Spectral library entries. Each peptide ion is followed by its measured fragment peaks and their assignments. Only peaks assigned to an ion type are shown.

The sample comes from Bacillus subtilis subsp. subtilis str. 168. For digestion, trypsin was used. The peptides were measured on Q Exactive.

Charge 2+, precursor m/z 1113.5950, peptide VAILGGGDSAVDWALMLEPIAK
1942.9990   4% "y19", 1829.9297   21% "y18", 1772.8892   18% "y17",
1715.8691   10% "y16", 1658.8492   4% "y15", 1543.8201   16% "y14",
1456.7864   15% "y13", 1385.7556   24% "y12", 1286.6832   41% "y11",
1171.6602   22% "y10", 1055.5356   3% "b12", 985.5760   23% "y9",
914.5435   18% "y8", 841.4476   5% "b10", 823.4314   3% "b10-H2O",
801.4554   24% "y7", 770.4059   3% "b9", 683.3703   4% "b8",
670.4152   18% "y6", 557.3328   21% "y5", 539.3210   13% "y5-H2O",
428.2876   100% "y4", 397.2807   7% "b4", 369.2874   7% "a4",
355.2335   4% "internal AILG", 341.2191   17% "internal ILGG", 313.2240   4% "y3-H2O",
298.2119   8% "internal AIL", 287.0995   6% "internal GGGD", 285.1558   5% "internal LGGG",
284.1972   94% "b3", 282.1816   8% "internal PIA", 228.1349   9% "internal LGG",
227.1758   5% "internal IL", 218.1503   20% "y2", 211.1448   6% "internal PI",
200.1395   3% "y2-H2O", 199.1805   9% "internal IL-CO", 185.1290   6% "internal AI",
183.1491   6% "internal PI-CO", 171.1131   51% "b2", 147.1130   5% "y1",
143.1182   10% "a2", 129.1026   4% "y1-H2O"
Confidence: 99%

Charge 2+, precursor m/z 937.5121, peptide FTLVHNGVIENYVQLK
1486.7568   13% "b13", 1413.7513   52% "y12", 1387.6937   12% "b12",
1276.6812   61% "y11", 1224.6324   24% "b11", 1162.6359   22% "y10",
1110.5907   10% "b10", 1006.5524   30% "y8", 981.5395   9% "b9",
928.9997   5% "p-NH3++", 893.4686   17% "y7", 868.4677   14% "b8",
769.3918   6% "b7", 764.4284   8% "y6", 712.3756   14% "b6",
694.3591   9% "b12++", 650.3875   5% "y5", 612.8210   8% "b11++",
598.3370   34% "b5", 570.3381   24% "a5", 487.3233   11% "y4",
461.2784   8% "b4", 451.2686   5% "internal TLVH", 433.2818   14% "a4",
408.1992   10% "internal VHNG", 388.2548   34% "y3", 371.2282   35% "y3-NH3",
370.2450   21% "y3-H2O", 362.2059   25% "b3", 344.1978   100% "b3-H2O",
271.1420   7% "internal NGV", 260.1978   43% "y2", 252.1095   23% "internal HN",
249.1241   24% "b2", 242.1862   5% "y2-H2O", 242.1511   5% "internal QL",
237.1340   11% "internal VH", 231.1130   38% "b2-H2O", 228.1349   6% "internal VQ",
221.1293   8% "a2", 214.1559   5% "internal QL-CO", 147.1129   36% "y1",
136.0762   40% "imm(Y)", 130.0864   17% "y1-NH3", 129.1025   45% "y1-H2O",
120.0814   9% "imm(F)", 110.0717   73% "imm(H)", 101.0717   12% "imm(Q)"
Confidence: 99%